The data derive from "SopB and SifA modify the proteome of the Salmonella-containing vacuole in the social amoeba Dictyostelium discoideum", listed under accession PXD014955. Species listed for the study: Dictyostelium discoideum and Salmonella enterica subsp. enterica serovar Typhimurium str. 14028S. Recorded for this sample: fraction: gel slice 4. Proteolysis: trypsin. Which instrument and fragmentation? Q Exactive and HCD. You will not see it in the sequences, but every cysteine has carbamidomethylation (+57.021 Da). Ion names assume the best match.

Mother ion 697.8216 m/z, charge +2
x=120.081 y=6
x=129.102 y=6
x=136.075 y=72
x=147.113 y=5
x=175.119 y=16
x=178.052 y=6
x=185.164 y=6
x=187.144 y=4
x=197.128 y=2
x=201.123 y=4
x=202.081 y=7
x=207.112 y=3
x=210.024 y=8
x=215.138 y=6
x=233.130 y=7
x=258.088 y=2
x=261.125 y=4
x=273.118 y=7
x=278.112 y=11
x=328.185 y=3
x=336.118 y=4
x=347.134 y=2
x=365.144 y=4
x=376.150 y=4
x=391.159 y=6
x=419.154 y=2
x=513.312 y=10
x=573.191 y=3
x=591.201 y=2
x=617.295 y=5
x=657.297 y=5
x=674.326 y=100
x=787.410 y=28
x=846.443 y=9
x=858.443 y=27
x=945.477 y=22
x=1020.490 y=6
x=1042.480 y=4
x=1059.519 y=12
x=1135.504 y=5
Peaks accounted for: {"y1 +R": 175.119, "y5": 674.326, "y6 +L": 787.410, "y7 +A": 858.443, "y8 +S": 945.477, "y9 +N": 1059.519, "b3 +GDY": 336.118, "y5-NH3": 657.297, "b6-NH3": 591.201, "NS internal": 202.081, "PC internal": 258.088, "NSA internal": 273.118, "YN internal": 278.112, "YNS-H2O internal": 347.134, "YNS internal": 365.144, "immonium Y": 136.075}
Candidate: GDYNSALPCLER (secure, 99%)
Chemical formula: C58H91N17O21S | Theoretical neutral mass: 1393.6296 Da | Explained intensity: 72% | Protein: Uncharacterized protein (DDB_G0281909, Q54T96) | Neutral mass: 1393.629 Da